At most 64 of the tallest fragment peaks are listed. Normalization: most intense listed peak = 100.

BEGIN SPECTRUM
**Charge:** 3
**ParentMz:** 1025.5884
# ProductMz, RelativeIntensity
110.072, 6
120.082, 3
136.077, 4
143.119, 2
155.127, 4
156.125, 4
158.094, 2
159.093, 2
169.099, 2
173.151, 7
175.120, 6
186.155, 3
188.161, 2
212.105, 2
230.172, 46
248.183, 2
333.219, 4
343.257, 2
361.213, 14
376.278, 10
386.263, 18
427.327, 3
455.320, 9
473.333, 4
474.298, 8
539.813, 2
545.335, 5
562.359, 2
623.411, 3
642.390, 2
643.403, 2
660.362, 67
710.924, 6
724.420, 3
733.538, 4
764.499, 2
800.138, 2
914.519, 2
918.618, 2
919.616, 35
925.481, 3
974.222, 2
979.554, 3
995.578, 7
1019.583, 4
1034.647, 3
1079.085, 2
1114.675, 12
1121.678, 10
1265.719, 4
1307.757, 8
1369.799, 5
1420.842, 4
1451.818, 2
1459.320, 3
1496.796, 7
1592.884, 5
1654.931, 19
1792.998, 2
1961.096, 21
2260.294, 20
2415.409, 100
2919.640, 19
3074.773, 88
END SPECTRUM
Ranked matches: {"(+229.16)-MLADPK(+229.16)PASLGDIWSDWK(+229.16)K(+229.16)": "99%"}
PTMs: a TMT 6/10/11-plex tag on the N-terminus, a TMT 6/10/11-plex tag on K6, a TMT 6/10/11-plex tag on K18 and a TMT 6/10/11-plex tag on K19; Formula: C131[13C]16H232N28[15N]4O36S; Monoisotopic mass: 3073.7446 Da; Matched intensity: 76%; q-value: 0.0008; Protein: Hypothetical lipoprotein (H16_B2304, Q0JYT8); Protein's organism: Cupriavidus necator; Measured neutral mass: 3073.743 Da; Residues whose order the peaks leave open: P5-K6, P7-A8, G11-D12
Assigned peaks:
imm. W 159.09
internal PA 169.10
cleaved tag 230.17
a1 333.22
b1 361.21
y1 376.28
internal PK(+229.16)-CO 427.33
internal PK(+229.16) 455.32
b2 474.30
b3 545.34
internal PK(+229.16)PA 623.41
b4 660.36
y7^2 710.92
y2 733.54
y3 919.62
precursor-H2O^3 1019.58
y4 1034.65
b6 1114.68
y5 1121.68
y16^2 1265.72
y6 1307.76
b9 1369.80
y7 1420.84
y9 1592.88
b12 1654.93
y11 1793.00
y13 1961.10
y15 2415.41
precursor 3074.77

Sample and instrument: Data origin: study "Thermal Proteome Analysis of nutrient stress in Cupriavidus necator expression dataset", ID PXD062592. The sample analysed here came from Cupriavidus necator H16. Sample details: strain: H16; material: cells. Protease used: trypsin. Acquisition instrument: Q Exactive. Multiply charged fragments may be listed at their singly charged m/z, since the data were charge-deconvoluted.